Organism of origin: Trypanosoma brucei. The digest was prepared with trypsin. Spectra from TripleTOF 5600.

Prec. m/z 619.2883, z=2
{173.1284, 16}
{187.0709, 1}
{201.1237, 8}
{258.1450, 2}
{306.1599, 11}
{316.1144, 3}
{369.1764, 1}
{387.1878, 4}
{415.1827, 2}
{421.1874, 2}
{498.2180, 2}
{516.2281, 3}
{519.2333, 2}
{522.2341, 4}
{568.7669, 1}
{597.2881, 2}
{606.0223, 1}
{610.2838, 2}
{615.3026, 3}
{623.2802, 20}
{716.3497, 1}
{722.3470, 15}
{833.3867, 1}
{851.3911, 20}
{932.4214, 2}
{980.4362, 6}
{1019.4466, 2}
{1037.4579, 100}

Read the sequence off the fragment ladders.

The precursor is at m/z 619.2883, its charge is 2+, and its neutral mass is 1236.562 Da.

y ladder, read from the C-terminal end, beginning with water plus a proton (19.018):
y2 306.1599: +287.1421 = a gap that fits M + R, or T + W (order open)
y3 421.1874: +115.0275 = D
y4 522.2341: +101.0467 = T
y5 623.2802: +101.0461 = T
y6 722.3470: +99.0668 = V
y7 851.3911: +129.0441 = E
y8 980.4362: +129.0451 = E
y9 1037.4579: +57.0217 = G
Last y -> MH+ (whole peptide): 200.11 = a gap that fits L/I + S, or T + V (order open)

b series | from N-terminus | start H+ (1.007):
b2 201.1237: +200.1164 = a gap that fits L/I + S, or T + V (order open)
b3 258.1450: +57.0213 = G
b4 387.1878: +129.0428 = E
b5 516.2281: +129.0403 = E
b6 615.3026: +99.0745 = V
b7 716.3497: +101.0471 = T
b9 932.4214: +216.0717 = a gap that fits D + T, or E + S (order open)
From the last b ion to the whole peptide (MH+ - H2O): 287.14 = a gap that fits M + R, or T + W (order open)

Sequence with mass gaps: {200.1164}GEEVTTD{287.1421}.

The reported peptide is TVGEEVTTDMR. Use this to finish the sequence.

The gap of 200.1164 is TV, calculated 200.116.
The gap of 287.1421 is MR, calculated 287.142.
The whole peptide comes to 1236.566 Da, against 1236.562 measured.

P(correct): 0.99
Fragment ions:
a2 173.13
internal GE 187.07
b2 201.12
b3 258.15
y2 306.16
internal GEE 316.11
b4-H2O 369.18
b4 387.19
internal VGEE 415.18
y3 421.19
b5-H2O 498.22
b5 516.23
y9++ 519.23
y4 522.23
y10++ 568.77
b6-H2O 597.29
prec-H2O++ 610.28
b6 615.30
y5 623.28
b7 716.35
y6 722.35
y7-H2O 833.39
y7 851.39
b9 932.42
y8 980.44
y9-H2O 1019.45
y9 1037.46